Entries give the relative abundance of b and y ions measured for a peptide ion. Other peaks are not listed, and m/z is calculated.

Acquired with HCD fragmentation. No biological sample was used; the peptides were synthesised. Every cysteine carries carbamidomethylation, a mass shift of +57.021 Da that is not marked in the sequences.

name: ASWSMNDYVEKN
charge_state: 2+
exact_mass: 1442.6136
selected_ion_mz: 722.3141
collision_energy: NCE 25
productMz: [133.061, 159.076, 261.156, 390.198, 432.188, 489.267, 643.280, 652.330, 677.271, 686.796, 767.357, 881.400, 1012.440, 1099.472, 1285.552]
y: [0.19, 0.15, 0.58, 0.41, 0.23, 0.20, 0.74, 0.11, 0.07, 0.07, 0.08, 0.73, 0.48, 1.00, 0.20]
annotation: ["y(1)+", "b(2)+", "y(2)+", "y(3)+", "b(4)+", "y(4)+", "y(10)++", "y(5)+", "b(6)+", "y(11)++", "y(6)+", "y(7)+", "y(8)+", "y(9)+", "y(10)+"]

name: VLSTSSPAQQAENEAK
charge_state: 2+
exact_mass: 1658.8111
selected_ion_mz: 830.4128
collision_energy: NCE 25
productMz: [147.113, 213.160, 218.150, 300.192, 347.193, 401.239, 461.235, 488.271, 543.265, 575.304, 586.781, 590.278, 661.315, 680.821, 724.337, 780.879, 789.374, 917.432, 988.469, 1085.522, 1172.554, 1259.586, 1360.634, 1447.666]
y: [0.06, 0.24, 0.08, 0.09, 0.04, 0.05, 0.12, 0.06, 0.20, 0.09, 0.09, 0.07, 0.14, 0.12, 0.40, 0.05, 0.14, 0.09, 0.06, 1.00, 0.36, 0.23, 0.09, 0.17]
annotation: ["y(1)+", "b(2)+", "y(2)+", "b(3)+", "y(3)+", "b(4)+", "y(4)+", "b(5)+", "y(10)++", "b(6)+", "y(11)++", "y(5)+", "y(6)+", "y(13)++", "y(14)++", "y(15)++", "y(7)+", "y(8)+", "y(9)+", "y(10)+", "y(11)+", "y(12)+", "y(13)+", "y(14)+"]

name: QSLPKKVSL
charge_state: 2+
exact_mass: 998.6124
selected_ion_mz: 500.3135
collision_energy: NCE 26
productMz: [132.102, 216.098, 219.134, 318.202, 329.182, 336.226, 391.250, 392.768, 434.766, 436.284, 446.297, 574.392, 671.445, 682.425, 781.493, 784.529, 871.561]
y: [0.07, 0.28, 0.44, 0.05, 0.25, 0.32, 0.04, 0.12, 0.21, 0.13, 0.11, 0.07, 1.00, 0.04, 0.18, 0.24, 0.09]
annotation: ["y(1)+", "b(2)+", "y(2)+", "y(3)+", "b(3)+", "y(6)++", "b(7)++", "y(7)++", "b(8)++", "y(8)++", "y(4)+", "y(5)+", "y(6)+", "b(6)+", "b(7)+", "y(7)+", "y(8)+"]

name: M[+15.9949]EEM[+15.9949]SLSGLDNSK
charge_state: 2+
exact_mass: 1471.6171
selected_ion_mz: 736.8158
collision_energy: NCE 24
productMz: [234.145, 277.085, 348.188, 463.215, 598.777, 633.320, 640.195, 720.352, 833.436, 920.468, 1067.504, 1196.546]
y: [0.16, 0.20, 0.18, 0.33, 0.16, 0.53, 0.18, 1.00, 0.26, 0.43, 0.26, 0.31]
annotation: ["y(2)+", "b(2)+", "y(3)+", "y(4)+", "y(11)++", "y(6)+", "b(5)+", "y(7)+", "y(8)+", "y(9)+", "y(10)+", "y(11)+"]

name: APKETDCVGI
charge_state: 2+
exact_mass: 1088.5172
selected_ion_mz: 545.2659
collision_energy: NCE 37
productMz: [132.102, 169.097, 189.123, 297.192, 321.658, 401.674, 426.235, 527.282, 642.309, 802.340, 901.408, 921.435, 958.430]
y: [0.64, 0.20, 0.92, 0.19, 0.08, 0.12, 0.12, 0.11, 0.39, 1.00, 0.21, 0.11, 0.11]
annotation: ["y(1)+", "b(2)+", "y(2)+", "b(3)+", "b(6)++", "b(7)++", "b(4)+", "b(5)+", "b(6)+", "b(7)+", "b(8)+", "y(8)+", "b(9)+"]

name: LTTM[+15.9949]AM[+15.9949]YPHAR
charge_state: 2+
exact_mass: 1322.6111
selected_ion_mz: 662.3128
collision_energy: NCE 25
productMz: [175.119, 215.139, 246.156, 480.268, 555.247, 605.771, 643.331, 861.404, 1008.439, 1109.487]
y: [0.23, 0.09, 0.16, 0.54, 1.00, 0.28, 0.25, 0.36, 0.17, 0.20]
annotation: ["y(1)+", "b(2)+", "y(2)+", "y(4)+", "y(9)++", "y(10)++", "y(5)+", "y(7)+", "y(8)+", "y(9)+"]

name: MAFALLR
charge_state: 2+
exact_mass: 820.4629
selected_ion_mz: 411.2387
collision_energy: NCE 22
productMz: [175.119, 203.085, 288.203, 310.200, 345.719, 350.153, 401.287, 421.190, 472.324, 534.274, 619.393, 690.430]
y: [0.03, 0.39, 0.04, 0.15, 0.01, 0.08, 0.15, 0.02, 0.33, 0.01, 1.00, 0.50]
annotation: ["y(1)+", "b(2)+", "y(2)+", "y(5)++", "y(6)++", "b(3)+", "y(3)+", "b(4)+", "y(4)+", "b(5)+", "y(5)+", "y(6)+"]

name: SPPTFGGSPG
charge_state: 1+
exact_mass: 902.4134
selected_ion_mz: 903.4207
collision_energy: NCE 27
productMz: [173.092, 185.092, 260.124, 282.145, 374.167, 383.193, 521.235, 530.261, 587.282, 622.283, 644.304, 719.336, 731.336, 816.389, 828.389]
y: [0.08, 0.13, 0.02, 0.05, 0.01, 0.09, 0.10, 0.24, 0.16, 0.01, 0.27, 0.23, 1.00, 0.27, 0.03]
annotation: ["y(2)+", "b(2)+", "y(3)+", "b(3)+", "y(5)+", "b(4)+", "y(6)+", "b(5)+", "b(6)+", "y(7)+", "b(7)+", "y(8)+", "b(8)+", "y(9)+", "b(9)+"]

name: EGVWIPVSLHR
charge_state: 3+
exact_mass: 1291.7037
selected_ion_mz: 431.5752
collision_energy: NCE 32
productMz: [175.119, 187.071, 213.135, 256.651, 306.185, 312.178, 354.711, 411.253, 425.262, 472.219, 512.294, 585.303, 611.362, 682.356, 708.415, 821.499]
y: [0.17, 0.08, 0.01, 0.02, 0.03, 0.09, 0.77, 0.05, 0.08, 0.04, 1.00, 0.04, 0.41, 0.01, 0.84, 0.03]
annotation: ["y(1)+", "b(2)+", "y(3)++", "y(4)++", "y(5)++", "y(2)+", "y(6)++", "y(7)++", "y(3)+", "b(4)+", "y(4)+", "b(5)+", "y(5)+", "b(6)+", "y(6)+", "y(7)+"]